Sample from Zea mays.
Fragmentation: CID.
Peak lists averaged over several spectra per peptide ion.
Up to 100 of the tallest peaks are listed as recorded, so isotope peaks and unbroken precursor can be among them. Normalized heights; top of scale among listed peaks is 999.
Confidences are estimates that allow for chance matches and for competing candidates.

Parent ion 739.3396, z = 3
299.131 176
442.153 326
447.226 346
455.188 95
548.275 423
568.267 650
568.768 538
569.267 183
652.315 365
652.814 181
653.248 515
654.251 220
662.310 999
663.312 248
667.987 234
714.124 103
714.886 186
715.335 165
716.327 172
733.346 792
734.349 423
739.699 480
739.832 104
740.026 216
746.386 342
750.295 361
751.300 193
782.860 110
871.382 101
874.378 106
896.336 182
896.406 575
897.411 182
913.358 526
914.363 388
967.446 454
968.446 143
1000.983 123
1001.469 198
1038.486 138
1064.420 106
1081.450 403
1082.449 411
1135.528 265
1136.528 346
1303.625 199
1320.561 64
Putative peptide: YYDPNPYPAPAAYANTGGGTR [very strong, 99%]
Chemical formula: C100H138N26O32 | Theoretical neutral mass: 2214.9970 Da | Bonds covered: 12 of 20 | Stretches of unproven order: Y1-D3, P4-N5, P8-A9, G17-R21
Interpreted peaks: 662.310 is y7 | 733.346 is y8 | 568.267 is y12^2 | 896.406 is y9 | 568.768 is y12^2+i | 913.358 is b7 | 653.248 is b5 | 967.446 is y10 | 734.349 is y8+i | 548.275 is y6 | 1082.449 is b9+i | 1081.450 is b9 | 914.363 is b7+i | 652.315 is y14^2 | 750.295 is b6 | 447.226 is y5 | 1136.528 is y12+i | 442.153 is b3 | 1135.528 is y12 | 663.312 is y7+i | 654.251 is b5+i | 1303.625 is y14 | 751.300 is b6+i | 569.267 is int(PNPYP) | 897.411 is y9+i | 896.336 is b7-NH3 | 652.814 is y14^2+i | 299.131 is a2 | 716.327 is y8-NH3 | 715.335 is y8-H2O | 968.446 is y10+i | 1038.486 is y11 | 1064.420 is b9-NH3 | 1320.561 is b12